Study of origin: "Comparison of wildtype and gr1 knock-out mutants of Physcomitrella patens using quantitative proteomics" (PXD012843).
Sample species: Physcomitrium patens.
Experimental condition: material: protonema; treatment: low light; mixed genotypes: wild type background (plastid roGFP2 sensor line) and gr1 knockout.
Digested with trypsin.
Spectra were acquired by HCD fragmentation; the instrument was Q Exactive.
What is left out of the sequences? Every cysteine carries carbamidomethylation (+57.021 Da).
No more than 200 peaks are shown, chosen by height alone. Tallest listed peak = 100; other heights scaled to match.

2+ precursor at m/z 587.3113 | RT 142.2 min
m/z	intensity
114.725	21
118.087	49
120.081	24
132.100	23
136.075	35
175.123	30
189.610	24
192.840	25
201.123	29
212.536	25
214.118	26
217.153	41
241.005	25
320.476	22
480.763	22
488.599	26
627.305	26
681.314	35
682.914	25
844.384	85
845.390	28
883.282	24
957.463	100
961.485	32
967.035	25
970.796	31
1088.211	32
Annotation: 118.087 -> y1; 136.075 -> Imm-Y; 201.123 -> b2; 217.153 -> y2; 681.314 -> b6; 844.384 -> b7; 845.390 -> b7 13C; 957.463 -> b8
Top candidate: VTDDHIYLVV
Confidence: secure
Explained intensity: 45%; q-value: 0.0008; Taxon: Physcomitrium patens; Measured neutral mass: 1172.608 Da; Specificity: one end was not made by the enzyme